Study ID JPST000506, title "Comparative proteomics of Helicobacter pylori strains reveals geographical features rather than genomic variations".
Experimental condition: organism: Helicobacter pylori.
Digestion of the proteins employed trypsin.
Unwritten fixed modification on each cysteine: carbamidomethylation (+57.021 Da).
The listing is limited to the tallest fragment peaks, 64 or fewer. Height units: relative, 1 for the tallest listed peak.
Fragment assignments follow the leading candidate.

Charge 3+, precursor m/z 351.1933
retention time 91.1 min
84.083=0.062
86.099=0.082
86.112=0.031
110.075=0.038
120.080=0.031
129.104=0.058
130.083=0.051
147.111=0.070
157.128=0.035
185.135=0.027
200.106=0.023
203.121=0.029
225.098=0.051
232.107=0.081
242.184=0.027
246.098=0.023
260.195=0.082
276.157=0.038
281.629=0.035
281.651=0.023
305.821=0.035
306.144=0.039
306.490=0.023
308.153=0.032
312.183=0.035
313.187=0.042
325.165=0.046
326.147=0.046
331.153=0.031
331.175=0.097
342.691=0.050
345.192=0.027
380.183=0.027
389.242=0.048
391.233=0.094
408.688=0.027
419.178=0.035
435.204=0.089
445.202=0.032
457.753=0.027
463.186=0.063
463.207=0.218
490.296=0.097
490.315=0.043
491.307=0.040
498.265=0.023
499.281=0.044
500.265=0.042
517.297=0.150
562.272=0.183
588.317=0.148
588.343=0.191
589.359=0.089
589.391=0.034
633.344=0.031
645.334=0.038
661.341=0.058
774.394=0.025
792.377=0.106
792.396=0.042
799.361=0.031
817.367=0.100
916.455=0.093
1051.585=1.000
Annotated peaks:
y(1) +K 147.111
y(2) +L 260.195
y(3) +M 391.233
y(4) +V 490.315
y(8)(2+) 457.753
b(2) +HS 225.098
b(3) +T 326.147
b(4) +H 463.207
b(4)(2+) 232.107
b(5) +V 562.272
b(6) +V 661.341
b(6)(2+) 331.175
b(7) +M 792.377
y(2)-H2O 242.184
b(4)-H2O 445.202
a(6) 633.344
precursor-H2O(3+) 345.192
immonium L/I 86.099
Possible identities:
* HSTHVVMLK (very high, 99%)
Modified residues: none
Molecular formula: C46H78N14O12S
Calculated monoisotopic mass: 1050.5644 Da
Explained intensity: 29%
Bond coverage: 8 of 8
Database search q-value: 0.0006
From protein: Probable iron chelatin transport ATP-binding protein HP_0888 (HP_0888, O05732)
Residues: 206-214
Protein's organism: Helicobacter pylori
Measured neutral mass: 1050.558 Da
Residues whose order the peaks leave open: none